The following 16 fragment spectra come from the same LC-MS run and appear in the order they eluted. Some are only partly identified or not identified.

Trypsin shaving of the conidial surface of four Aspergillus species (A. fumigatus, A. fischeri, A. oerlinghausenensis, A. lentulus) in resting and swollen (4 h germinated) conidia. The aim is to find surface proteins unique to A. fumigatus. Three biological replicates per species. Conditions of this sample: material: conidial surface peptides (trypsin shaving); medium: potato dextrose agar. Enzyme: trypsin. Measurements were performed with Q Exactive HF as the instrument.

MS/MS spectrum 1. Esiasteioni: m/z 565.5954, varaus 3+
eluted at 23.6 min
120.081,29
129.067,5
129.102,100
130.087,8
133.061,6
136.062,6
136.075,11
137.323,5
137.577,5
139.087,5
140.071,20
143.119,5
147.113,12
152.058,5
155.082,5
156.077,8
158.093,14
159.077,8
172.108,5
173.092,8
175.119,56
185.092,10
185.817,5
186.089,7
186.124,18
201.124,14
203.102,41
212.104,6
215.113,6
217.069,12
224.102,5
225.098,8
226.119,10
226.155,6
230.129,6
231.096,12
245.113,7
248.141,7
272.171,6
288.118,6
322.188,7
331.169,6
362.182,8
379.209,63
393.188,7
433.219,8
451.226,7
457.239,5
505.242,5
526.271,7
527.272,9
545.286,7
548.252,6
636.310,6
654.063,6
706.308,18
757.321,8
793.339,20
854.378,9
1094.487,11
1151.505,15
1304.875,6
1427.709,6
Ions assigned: y1 = 175.119; y4 = 505.242; y7 = 706.308; y8 = 793.339; y11 = 1094.487; y12 = 1151.505; b2 = 231.096; b3 = 288.118; y1-NH3 = 158.093; a2 = 203.102; internal GAG = 186.089; internal GPG = 212.104; Imm-F = 120.081
Interpretation: TEGAGKGPGFSGSGSQDR (confidence 0.90)
Calculated monoisotopic mass: 1693.7656 Da | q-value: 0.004 | Order not fixed by the main ion series: T1-E2, A4-K6, P8-F10, G12-G14, S15-D17

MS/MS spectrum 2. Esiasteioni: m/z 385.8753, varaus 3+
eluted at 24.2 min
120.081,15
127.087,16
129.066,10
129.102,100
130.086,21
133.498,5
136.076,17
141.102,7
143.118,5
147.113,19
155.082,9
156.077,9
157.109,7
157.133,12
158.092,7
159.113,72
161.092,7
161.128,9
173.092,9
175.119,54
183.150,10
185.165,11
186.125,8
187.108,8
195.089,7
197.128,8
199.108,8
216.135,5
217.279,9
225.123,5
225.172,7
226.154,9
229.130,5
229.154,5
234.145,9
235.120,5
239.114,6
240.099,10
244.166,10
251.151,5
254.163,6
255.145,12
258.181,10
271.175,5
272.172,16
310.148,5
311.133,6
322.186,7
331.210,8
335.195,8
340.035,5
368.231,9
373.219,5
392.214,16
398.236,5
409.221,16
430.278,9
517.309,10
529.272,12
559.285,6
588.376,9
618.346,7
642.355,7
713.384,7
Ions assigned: y1 = 147.113; y2 = 234.145; y3 = 335.195; y4 = 392.214; y5 = 529.272; y6 = 642.355; b2 = 187.108; y1-H2O = 129.102; y1-NH3 = 130.086; y2-H2O = 216.135; a2 = 159.113; internal ALH = 322.186; internal LHGT = 409.221
Interpretation: SVQQALHGTSK (confidence 0.99)
Calculated monoisotopic mass: 1154.6044 Da | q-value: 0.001 | Order not fixed by the main ion series: S1-V2, Q3-A5

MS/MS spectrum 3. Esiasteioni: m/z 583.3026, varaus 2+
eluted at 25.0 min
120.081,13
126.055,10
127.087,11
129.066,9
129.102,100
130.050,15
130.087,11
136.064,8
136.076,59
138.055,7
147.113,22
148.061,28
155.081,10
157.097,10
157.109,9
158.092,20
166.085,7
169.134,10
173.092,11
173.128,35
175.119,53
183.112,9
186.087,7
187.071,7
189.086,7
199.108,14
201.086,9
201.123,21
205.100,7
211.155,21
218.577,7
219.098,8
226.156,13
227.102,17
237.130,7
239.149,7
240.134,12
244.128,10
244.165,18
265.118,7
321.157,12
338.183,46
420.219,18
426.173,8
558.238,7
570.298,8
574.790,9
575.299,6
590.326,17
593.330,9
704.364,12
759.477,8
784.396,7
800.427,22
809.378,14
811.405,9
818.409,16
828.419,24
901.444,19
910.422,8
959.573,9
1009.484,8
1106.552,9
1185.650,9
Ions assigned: y1 = 175.119; y2 = 338.183; y7 = 809.378; y8 = 910.422; y9 = 1009.484; b8 = 828.419; y1-H2O = 157.109; y1-NH3 = 158.092; y2-NH3 = 321.157; b2-NH3 = 239.149; b8-NH3 = 811.405; a8 = 800.427; precursor-NH3(2+) = 574.790; Imm-Y = 136.076
Interpretation: RVTPSTGEYR (confidence 0.99)
Calculated monoisotopic mass: 1164.5887 Da | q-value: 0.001 | Order not fixed by the main ion series: P4-E8

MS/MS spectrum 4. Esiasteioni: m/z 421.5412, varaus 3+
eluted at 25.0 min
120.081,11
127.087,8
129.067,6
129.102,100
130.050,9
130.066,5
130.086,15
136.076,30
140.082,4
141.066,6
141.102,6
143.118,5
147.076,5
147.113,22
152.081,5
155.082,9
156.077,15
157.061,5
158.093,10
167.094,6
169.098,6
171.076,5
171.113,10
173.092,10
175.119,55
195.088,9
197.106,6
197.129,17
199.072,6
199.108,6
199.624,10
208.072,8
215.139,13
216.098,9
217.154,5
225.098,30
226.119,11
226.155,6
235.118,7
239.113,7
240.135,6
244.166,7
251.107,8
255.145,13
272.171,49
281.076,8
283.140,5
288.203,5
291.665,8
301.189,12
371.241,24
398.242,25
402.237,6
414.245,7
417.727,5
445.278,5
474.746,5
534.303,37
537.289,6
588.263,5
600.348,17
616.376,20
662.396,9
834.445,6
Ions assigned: y1 = 175.119; y2 = 272.171; y3 = 371.241; y4 = 534.303; y5 = 662.396; y7 = 834.445; y7(2+) = 417.727; y8(2+) = 474.746; y1-NH3 = 158.093; y2-NH3 = 255.145; a2 = 216.098; Imm-Y = 136.076
Interpretation: NEANGDKYVPR (confidence 0.99)
Calculated monoisotopic mass: 1261.6051 Da | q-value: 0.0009 | Order not fixed by the main ion series: N1-A3, G5-D6

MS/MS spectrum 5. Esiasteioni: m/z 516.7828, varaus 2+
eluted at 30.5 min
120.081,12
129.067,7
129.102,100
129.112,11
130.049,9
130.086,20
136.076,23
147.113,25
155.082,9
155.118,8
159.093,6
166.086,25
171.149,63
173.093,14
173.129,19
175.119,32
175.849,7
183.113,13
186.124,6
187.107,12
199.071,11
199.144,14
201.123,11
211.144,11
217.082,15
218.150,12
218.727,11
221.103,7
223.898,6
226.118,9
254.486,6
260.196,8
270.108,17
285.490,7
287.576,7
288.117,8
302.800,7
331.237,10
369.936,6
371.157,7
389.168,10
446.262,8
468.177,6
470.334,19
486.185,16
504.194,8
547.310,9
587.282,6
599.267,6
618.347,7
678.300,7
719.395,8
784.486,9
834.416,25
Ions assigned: y1 = 147.113; y2 = 218.150; y3 = 331.237; y4 = 446.262; y5 = 547.310; y6 = 618.347; y7 = 719.395; y8 = 834.416; b2 = 199.144; y1-H2O = 129.102; y1-NH3 = 130.086; y2-NH3 = 201.123; a2 = 171.149; internal DTA-H2O = 270.108; internal DTA = 288.117; internal DTAT = 389.168
Interpretation: VVDTATDLAK (confidence 0.99)
Calculated monoisotopic mass: 1031.5499 Da | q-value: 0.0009 | Order not fixed by the main ion series: none

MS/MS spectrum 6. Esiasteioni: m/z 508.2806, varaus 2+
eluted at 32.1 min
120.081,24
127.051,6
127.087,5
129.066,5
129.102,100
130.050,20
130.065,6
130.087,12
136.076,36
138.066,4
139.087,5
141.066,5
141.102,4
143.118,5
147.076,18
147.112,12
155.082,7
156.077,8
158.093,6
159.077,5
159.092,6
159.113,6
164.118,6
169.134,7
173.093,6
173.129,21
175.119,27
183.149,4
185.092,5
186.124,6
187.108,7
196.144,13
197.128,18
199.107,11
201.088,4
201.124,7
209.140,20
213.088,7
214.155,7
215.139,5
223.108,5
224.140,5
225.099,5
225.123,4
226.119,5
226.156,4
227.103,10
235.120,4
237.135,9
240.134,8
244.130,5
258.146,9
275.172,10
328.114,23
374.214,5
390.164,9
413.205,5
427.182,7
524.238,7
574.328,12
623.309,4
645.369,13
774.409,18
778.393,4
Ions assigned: y1 = 175.119; y3 = 374.214; y5 = 574.328; y6 = 645.369; y7 = 774.409; y1-NH3 = 158.093; b2-H2O = 224.140; b2-NH3 = 225.123; a2 = 214.155
Interpretation: QLEASIQAR (confidence 0.90)
Calculated monoisotopic mass: 1014.5458 Da | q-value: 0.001 | Order not fixed by the main ion series: Q1-L2, S5-I6, Q7-A8

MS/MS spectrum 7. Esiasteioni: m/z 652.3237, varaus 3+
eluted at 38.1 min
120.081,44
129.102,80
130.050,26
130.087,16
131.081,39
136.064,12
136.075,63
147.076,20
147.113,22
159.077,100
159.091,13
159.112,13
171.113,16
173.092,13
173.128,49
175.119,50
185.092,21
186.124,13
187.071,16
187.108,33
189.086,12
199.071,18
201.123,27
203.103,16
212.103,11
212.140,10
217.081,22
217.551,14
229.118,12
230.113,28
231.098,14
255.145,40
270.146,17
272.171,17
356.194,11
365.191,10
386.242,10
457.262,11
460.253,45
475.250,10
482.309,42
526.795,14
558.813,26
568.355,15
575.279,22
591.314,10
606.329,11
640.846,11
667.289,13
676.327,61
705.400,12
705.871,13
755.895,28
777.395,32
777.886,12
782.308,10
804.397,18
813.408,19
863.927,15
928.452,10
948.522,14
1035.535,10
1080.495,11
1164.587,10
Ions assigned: y1 = 175.119; y2 = 272.171; y4 = 460.253; y5 = 575.279; y6 = 676.327; b3 = 356.194; b5 = 606.329; b6 = 705.400; y2-NH3 = 255.145
Interpretation: LQNLHVSSGENVTDTSPR with an M+1 precursor (confidence 0.75); LQNLHVSSGEN(+0.98)VTDTSPR (confidence 0.10)
Deamidation and a 13C precursor both add about 1 Da.

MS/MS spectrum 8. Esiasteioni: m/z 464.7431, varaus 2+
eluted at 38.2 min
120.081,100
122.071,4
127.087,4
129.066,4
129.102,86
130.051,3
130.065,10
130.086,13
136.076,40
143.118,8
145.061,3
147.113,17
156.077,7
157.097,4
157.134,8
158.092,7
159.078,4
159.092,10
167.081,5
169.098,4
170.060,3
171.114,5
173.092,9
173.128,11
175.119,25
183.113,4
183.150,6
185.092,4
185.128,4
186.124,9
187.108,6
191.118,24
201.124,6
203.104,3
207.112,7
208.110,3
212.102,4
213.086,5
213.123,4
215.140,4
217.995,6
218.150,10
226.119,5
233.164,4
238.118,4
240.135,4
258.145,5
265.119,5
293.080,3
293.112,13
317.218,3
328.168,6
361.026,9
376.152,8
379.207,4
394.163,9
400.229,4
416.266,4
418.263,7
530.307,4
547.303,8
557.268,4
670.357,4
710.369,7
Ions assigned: y1 = 147.113; y2 = 218.150; y3 = 317.218; y4 = 418.263; y5 = 547.303; y6 = 710.369; y1-H2O = 129.102; y1-NH3 = 130.086; y2-NH3 = 201.124; a2 = 191.118; internal YET-H2O = 376.152; internal YET = 394.163; Imm-F = 120.081; Imm-Y = 136.076
Interpretation: AFYETVAK (confidence 0.95)
Calculated monoisotopic mass: 927.4702 Da | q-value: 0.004 | Order not fixed by the main ion series: A1-F2

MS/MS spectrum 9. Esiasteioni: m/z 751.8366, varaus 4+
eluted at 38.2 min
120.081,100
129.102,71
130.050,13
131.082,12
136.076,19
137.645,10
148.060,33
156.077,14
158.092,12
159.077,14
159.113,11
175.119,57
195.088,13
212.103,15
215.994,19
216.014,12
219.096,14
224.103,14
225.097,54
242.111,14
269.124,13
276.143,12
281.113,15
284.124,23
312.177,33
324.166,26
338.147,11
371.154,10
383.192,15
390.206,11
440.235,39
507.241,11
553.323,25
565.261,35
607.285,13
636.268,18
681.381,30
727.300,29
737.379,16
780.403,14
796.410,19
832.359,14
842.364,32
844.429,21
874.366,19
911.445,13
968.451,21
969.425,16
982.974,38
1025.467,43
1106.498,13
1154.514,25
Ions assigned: y1 = 175.119; y2 = 312.177; y3 = 440.235; y4 = 553.323; y5 = 681.381; y6 = 796.410; y7 = 911.445; y8 = 968.451; y9 = 1025.467; y10 = 1154.514; b2 = 225.097; b3 = 324.166; b7 = 727.300; b8 = 874.366; b16(2+) = 832.359; y1-NH3 = 158.092; internal PN = 212.103; internal EPG = 284.124; internal HAE = 338.147; internal EPGS = 371.154; Imm-F = 120.081
Interpretation: HSVSSNDFPNSHAEPGSVEGGDDQLQHR with an M+1 precursor (confidence 0.99)
Calculated monoisotopic mass: 3002.3139 Da | Order not fixed by the main ion series: H1-S2, S4-D7, P9-G16, S17-V18

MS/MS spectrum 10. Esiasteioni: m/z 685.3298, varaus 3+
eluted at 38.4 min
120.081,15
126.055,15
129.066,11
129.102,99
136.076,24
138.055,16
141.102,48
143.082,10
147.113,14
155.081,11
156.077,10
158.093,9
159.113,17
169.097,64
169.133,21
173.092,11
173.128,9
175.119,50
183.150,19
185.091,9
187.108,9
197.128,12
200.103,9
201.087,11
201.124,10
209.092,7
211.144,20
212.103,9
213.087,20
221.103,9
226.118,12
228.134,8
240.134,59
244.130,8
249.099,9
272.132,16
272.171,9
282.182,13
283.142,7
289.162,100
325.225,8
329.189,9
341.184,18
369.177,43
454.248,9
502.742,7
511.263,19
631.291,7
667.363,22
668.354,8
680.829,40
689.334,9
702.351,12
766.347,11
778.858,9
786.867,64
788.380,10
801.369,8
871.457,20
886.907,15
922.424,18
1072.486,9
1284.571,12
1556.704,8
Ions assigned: y1 = 175.119; y2 = 289.162; y5 = 689.334; y8(2+) = 502.742; y11(2+) = 631.291; y12(2+) = 680.829; y14(2+) = 786.867; y16(2+) = 886.907; y17(2+) = 922.424; b2 = 211.144; b3 = 282.182; y1-NH3 = 158.093; y2-NH3 = 272.132; a2 = 183.150; internal VGA = 228.134; internal PAA = 240.134; internal PAAE = 369.177
Interpretation: IPAAEPDVGAESVEERDNR (confidence 0.99)
Calculated monoisotopic mass: 2052.9712 Da | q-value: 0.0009 | Order not fixed by the main ion series: I1-P2, A4-E5, P6-D7, G9-E11, S12-E14, E15-D17

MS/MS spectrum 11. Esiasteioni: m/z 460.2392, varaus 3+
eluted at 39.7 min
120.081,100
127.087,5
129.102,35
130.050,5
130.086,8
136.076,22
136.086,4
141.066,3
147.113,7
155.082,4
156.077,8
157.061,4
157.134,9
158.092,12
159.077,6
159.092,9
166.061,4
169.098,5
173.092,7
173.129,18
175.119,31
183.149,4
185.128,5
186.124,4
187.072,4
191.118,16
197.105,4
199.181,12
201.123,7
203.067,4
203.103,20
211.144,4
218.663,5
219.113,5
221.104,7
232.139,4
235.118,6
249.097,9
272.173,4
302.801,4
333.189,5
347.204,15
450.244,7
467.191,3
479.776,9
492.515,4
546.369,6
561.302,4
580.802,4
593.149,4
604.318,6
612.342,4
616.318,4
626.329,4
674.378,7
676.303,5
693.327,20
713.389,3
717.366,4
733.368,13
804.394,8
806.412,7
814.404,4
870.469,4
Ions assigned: y1 = 175.119; y3 = 347.204; y5 = 561.302; y6 = 674.378; y9(2+) = 479.776; y11(2+) = 580.802; y12(2+) = 616.318; b2 = 219.113; y1-NH3 = 158.092; y8-NH3 = 870.469; b9-H2O(2+) = 450.244; a2 = 191.118; Imm-F = 120.081
Interpretation: FASDAGRIVDTAR (confidence 0.99)
Calculated monoisotopic mass: 1377.7001 Da | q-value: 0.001 | Order not fixed by the main ion series: S3-D4, A5-R7, V9-D10, T11-A12

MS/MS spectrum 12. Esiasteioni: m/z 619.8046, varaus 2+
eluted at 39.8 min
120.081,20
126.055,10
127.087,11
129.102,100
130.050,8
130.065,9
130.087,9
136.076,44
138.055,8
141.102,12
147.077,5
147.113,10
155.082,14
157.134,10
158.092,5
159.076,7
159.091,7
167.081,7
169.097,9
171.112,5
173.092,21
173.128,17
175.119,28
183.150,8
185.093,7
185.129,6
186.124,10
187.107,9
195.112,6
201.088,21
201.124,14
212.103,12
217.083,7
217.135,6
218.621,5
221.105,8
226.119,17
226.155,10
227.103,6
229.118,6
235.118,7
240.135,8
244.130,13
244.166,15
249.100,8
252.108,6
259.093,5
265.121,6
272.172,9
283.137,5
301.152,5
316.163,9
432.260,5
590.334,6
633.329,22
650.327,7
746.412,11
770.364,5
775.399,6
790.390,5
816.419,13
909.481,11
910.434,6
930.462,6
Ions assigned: y1 = 175.119; y4 = 432.260; y6 = 633.329; y7 = 746.412; y8 = 909.481; b2 = 201.088; y1-NH3 = 158.092; y3-NH3 = 316.163; a2 = 173.092; internal SNV = 301.152; Imm-Y = 136.076
Interpretation: AEEYLSNVTGR (confidence 0.99)
Calculated monoisotopic mass: 1237.5939 Da | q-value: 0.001 | Order not fixed by the main ion series: A1-E2, S6-N7, V8-G10

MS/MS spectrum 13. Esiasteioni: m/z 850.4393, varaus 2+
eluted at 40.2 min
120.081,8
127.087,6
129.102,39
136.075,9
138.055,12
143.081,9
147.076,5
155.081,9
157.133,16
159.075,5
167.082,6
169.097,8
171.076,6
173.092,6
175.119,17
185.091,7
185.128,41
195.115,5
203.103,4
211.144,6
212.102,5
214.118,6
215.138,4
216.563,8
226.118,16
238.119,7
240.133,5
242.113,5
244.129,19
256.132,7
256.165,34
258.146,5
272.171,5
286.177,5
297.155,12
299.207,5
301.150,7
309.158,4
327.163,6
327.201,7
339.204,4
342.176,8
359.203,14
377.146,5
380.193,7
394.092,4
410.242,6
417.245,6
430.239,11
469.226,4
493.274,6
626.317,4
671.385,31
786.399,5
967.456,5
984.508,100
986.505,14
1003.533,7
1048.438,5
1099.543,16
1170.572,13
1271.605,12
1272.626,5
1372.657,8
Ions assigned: y1 = 175.119; y3 = 359.203; y4 = 430.239; y6 = 671.385; y7 = 786.399; y9 = 984.508; y10 = 1099.543; y11 = 1170.572; y12 = 1271.605; y13 = 1372.657; b2 = 185.128; b3 = 256.165; b4 = 327.201; y3-NH3 = 342.176; b5-H2O = 410.242; a2 = 157.133; a4 = 299.207; internal AA = 143.081; internal AT-H2O = 155.081; internal PS-H2O = 167.082; internal AP = 169.097; internal AT = 173.092; internal PS = 185.091; internal TT = 203.103; internal AAA = 214.118; internal AAT-H2O = 226.118; internal AAT = 244.129; internal QAP = 297.155; internal PTDLQA = 626.317
Interpretation: IAAATTADPTDLQAPSR with an M+1 precursor (confidence 0.99)
Calculated monoisotopic mass: 1697.8584 Da | Order not fixed by the main ion series: I1-A2, P9-T10, L12-Q13, P15-S16

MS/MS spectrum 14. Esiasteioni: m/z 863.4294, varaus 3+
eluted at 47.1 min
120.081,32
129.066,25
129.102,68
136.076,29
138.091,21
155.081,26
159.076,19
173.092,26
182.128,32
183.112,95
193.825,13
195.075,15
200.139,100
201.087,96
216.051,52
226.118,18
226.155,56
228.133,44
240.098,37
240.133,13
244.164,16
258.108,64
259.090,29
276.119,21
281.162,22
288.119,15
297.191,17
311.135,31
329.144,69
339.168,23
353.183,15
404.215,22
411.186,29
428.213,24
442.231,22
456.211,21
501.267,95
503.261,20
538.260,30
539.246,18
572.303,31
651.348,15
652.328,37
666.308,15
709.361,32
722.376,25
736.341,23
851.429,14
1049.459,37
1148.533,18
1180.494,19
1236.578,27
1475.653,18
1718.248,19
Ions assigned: y2 = 276.119; y3 = 404.215; y4 = 501.267; y5 = 572.303; y6 = 709.361; y11 = 1236.578; b2 = 228.133; b4 = 428.213; y2-H2O = 258.108; y2-NH3 = 259.090; y10-NH3 = 1148.533; b3-H2O = 281.162; b4-NH3 = 411.186; b5-H2O = 538.260; b5-NH3 = 539.246; b6-H2O = 651.348; b6-NH3 = 652.328; b7-H2O = 722.376; b8-H2O = 851.429; a2 = 200.139; internal APK = 297.191; internal AEQ-H2O = 311.135; internal AEQ = 329.144; internal AEQL = 442.231
Interpretation: QVAEQLAEQVQQAQQAEHAPKQE (confidence 0.90)
Calculated monoisotopic mass: 2587.2627 Da | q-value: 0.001 | Order not fixed by the main ion series: Q1-V2, A3-E4, Q5-Q12, A13-E17, Q22-E23

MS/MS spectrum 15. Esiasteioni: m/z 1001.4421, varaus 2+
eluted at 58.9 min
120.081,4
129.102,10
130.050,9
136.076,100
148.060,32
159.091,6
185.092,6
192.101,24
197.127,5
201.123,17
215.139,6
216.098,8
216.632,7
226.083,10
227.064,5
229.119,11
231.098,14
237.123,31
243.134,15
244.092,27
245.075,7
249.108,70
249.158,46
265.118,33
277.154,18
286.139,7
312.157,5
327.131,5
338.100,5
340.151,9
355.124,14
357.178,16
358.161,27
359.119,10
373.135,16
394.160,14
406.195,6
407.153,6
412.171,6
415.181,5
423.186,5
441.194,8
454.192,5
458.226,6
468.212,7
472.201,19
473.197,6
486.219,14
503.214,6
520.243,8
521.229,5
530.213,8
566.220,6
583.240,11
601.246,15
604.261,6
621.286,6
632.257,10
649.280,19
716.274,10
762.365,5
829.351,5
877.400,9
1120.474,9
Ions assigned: y1 = 148.060; y2 = 249.108; y3 = 412.171; b2 = 277.154; b3 = 406.195; b4 = 520.243; b5 = 649.280; b6 = 762.365; b7 = 877.400; b10 = 1120.474; y1-H2O = 130.050; y2-H2O = 231.098; y3-H2O = 394.160; b4-NH3 = 503.214; b5-NH3 = 632.257; a2 = 249.158; a5 = 621.286; internal ID-CO = 201.123; internal IE-CO = 215.139; internal EN-CO = 216.098; internal EN-H2O = 226.083; internal ED-H2O = 227.064; internal ID = 229.119; internal YT-CO = 237.123; internal IE = 243.134; internal EN = 244.092; internal ED = 245.075; internal YT = 265.118; internal GDL = 286.139; internal EID-H2O = 340.151; internal ENE-H2O = 355.124; internal IEN = 357.178; internal EID = 358.161; internal DAGD = 359.119; internal ENE = 373.135; internal GDLE = 415.181; internal NEID = 472.201; internal IENE = 486.219; Imm-Y = 136.076
Interpretation: YIENEIDAGDLEDIYTE (confidence 0.99)
Calculated monoisotopic mass: 2000.8739 Da | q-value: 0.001 | Order not fixed by the main ion series: Y1-I2, A8-D10, L11-I14

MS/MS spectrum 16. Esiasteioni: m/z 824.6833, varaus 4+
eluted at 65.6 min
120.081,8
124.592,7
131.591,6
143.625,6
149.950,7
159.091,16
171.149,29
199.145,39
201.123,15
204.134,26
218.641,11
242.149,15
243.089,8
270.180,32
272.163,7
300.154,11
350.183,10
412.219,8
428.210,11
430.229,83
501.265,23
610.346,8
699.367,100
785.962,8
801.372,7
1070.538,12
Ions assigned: y2 = 204.134; y4 = 430.229; y5 = 501.265; y7 = 699.367; y7(2+) = 350.183; b2 = 199.145; b3 = 270.180; b12 = 1070.538; y4-H2O = 412.219; b7-H2O = 610.346; a2 = 171.149; internal LS = 201.123; internal LQ = 242.149; internal IAD = 300.154; internal ADLQ = 428.210; Imm-W = 159.091
Interpretation: VVALSSAAADNAISIADLQIWSAQSIPTAPEGK with an M+1 precursor (confidence 0.25); VVALSSAAADNAISIADLQ(+0.98)IWSAQSIPTAPEGK (confidence 0.15); VVALSSAAADNAISIADLQIWSAQ(+0.98)SIPTAPEGK (confidence 0.15); VVALSSAAADN(+0.98)AISIADLQIWSAQSIPTAPEGK (confidence 0.05); something else (confidence 0.40)
Deamidation and a 13C precursor both add about 1 Da.